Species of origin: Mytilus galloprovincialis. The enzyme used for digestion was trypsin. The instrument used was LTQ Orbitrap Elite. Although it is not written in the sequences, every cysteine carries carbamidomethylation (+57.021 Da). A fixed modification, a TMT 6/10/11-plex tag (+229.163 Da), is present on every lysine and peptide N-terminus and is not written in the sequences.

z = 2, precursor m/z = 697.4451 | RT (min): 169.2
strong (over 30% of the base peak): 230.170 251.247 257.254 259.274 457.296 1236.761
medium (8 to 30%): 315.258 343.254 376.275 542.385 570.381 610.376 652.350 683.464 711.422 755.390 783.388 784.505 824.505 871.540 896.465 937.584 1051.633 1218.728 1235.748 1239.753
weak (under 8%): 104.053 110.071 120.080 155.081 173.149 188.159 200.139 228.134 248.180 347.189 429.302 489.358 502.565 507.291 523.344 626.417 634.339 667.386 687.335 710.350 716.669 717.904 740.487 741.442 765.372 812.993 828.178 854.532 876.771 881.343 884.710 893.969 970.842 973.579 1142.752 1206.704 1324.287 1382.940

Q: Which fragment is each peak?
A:
  376.275 y1 +K
  523.344 y2 +F
  610.376 y3 +S
  711.422 y4 +T
  824.505 y5 +L
  937.584 y6 +I
  1051.633 y7 +N
  343.254 b1 +L
  457.296 b2 +N
  570.381 b3 +I
  683.464 b4 +L
  784.505 b5 +T
  871.540 b6 +S
  315.258 a1
  429.302 a2
  542.385 a3
  120.080 Imm-F
  230.170 intact tag

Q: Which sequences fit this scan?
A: LNILTSFK (confidence 0.99)

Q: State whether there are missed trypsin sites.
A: Count: 0.

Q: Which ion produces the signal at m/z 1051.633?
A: m/z 1051.633 is identified as y7, representing the last 7 residues (NILTSFK), charge 1+.

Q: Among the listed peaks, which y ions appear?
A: y1, y2, y3, y4, y5, y6 and y7.

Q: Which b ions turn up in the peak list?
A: b1, b2, b3, b4, b5 and b6.